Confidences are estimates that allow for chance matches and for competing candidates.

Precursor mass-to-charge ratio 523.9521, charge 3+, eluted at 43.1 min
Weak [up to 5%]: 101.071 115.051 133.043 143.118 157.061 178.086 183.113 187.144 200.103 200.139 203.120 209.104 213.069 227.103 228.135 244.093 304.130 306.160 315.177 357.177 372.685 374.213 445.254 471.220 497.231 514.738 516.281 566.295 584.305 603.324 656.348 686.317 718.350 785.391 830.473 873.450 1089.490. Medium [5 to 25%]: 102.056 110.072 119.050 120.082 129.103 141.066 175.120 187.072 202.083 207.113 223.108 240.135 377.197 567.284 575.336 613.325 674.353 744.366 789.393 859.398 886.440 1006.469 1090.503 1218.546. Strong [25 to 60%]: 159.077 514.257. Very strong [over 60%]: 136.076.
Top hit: QVENLIAQGTAAAQR [90%]
PTMs: none | Elemental formula: C65H112N22O23 | Mass error: +4.7 ppm | Matched intensity: 15% | Backbone bonds with an ion: 10 of 14 | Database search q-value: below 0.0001 | Neutral mass: 1568.834 Da
Ions assigned:
101.071,a1
102.056,E immonium
175.120,y1
200.139,a2
228.135,b2
357.177,b3
374.213,y3
445.254,y4
471.220,b4
516.281,y5
566.295,b5-18
567.284,b5-17
584.305,b5
656.348,y7-18
674.353,y7
785.391,y8-17
873.450,y9
Probable co-eluting peptide: DAYSNEKEM[Oxidation]FDMVHAMR/4 at m/z 523.23, with b2 187.072, y2 306.160, y3 377.197, y4 514.257, y5 613.325, y6 744.366

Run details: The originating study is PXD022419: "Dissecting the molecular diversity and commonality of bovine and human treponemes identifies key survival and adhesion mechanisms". Cleaved with trypsin. Acquisition instrument: Q Exactive.